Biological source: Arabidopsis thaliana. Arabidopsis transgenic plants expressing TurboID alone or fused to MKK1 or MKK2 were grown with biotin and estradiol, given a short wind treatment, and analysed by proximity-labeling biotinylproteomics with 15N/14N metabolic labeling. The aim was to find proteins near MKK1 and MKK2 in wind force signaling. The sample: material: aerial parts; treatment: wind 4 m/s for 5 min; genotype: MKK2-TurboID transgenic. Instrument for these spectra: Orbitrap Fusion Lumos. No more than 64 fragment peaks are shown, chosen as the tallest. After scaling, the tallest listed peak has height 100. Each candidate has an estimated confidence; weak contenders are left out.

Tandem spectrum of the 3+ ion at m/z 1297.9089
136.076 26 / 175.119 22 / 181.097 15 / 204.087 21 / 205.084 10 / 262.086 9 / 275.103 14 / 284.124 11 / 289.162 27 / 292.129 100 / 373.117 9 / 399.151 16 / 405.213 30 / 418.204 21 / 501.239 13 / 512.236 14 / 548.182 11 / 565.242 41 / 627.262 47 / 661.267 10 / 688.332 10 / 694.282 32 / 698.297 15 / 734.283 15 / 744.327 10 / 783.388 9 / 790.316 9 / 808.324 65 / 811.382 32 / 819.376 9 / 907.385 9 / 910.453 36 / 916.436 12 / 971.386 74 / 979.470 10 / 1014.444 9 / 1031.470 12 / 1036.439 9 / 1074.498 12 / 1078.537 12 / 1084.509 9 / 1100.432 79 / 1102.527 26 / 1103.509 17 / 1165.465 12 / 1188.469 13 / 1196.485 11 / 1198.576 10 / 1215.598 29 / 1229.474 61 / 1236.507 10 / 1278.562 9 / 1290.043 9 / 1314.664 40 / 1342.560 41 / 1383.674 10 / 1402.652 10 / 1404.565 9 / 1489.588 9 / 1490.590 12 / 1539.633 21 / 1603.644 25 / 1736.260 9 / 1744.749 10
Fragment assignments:
m/z 175.12: y(1) +R
m/z 289.16: y(2) +N
m/z 418.20: y(3) +E
m/z 565.24: y(4) +M(ox)
m/z 694.28: y(5) +E
m/z 808.32: y(6) +N
m/z 971.39: y(7) +Y
m/z 1100.43: y(8) +E
m/z 1229.47: y(9) +E
m/z 1342.56: y(10) +L
m/z 1489.59: y(11) +M(ox)
m/z 1603.64: y(12) +N
m/z 1196.49: y(19)(2+)
m/z 292.13: b(2) +YQ
m/z 405.21: b(3) +L
m/z 688.33: b(6) +PGE
m/z 916.44: b(8) +DL
m/z 1031.47: b(9) +D
m/z 1215.60: b(11) +AL
m/z 1314.66: b(12) +V
m/z 501.24: y(4)-CH4SO
m/z 744.33: y(6)-CH4SO
m/z 790.32: y(6)-H2O
m/z 907.39: y(7)-CH4SO
m/z 1036.44: y(8)-CH4SO
m/z 1165.47: y(9)-CH4SO
m/z 1278.56: y(10)-CH4SO
m/z 1539.63: y(12)-CH4SO
m/z 275.10: b(2)-NH3
m/z 1014.44: b(9)-NH3
m/z 1084.51: b(10)-H2O
m/z 1198.58: b(11)-NH3
m/z 1383.67: b(13)-H2O
m/z 262.09: int NM(ox)
m/z 284.12: int PGE
m/z 399.15: int PGED
m/z 512.24: int PGEDL
m/z 627.26: int PGEDLD
m/z 136.08: imm Y
m/z 1490.59: y(11)+i
What it could be:
- YQLPGEDLDALVSVSSEEDLQNM(ox)LEEYNEM(ox)ENR	confident, 99%
Modified residues: oxidation on M23 and oxidation on M30
Molecular formula: C162H251N41O66S2
Calculated monoisotopic mass: 3890.6986 Da
Backbone bonds with an ion: 20 of 32
Neutral mass: 3890.705 Da
Order not fixed by the main ion series: Y1-Q2, P4-E6, D7-L8, A10-L11, S13-V14, S15-Q21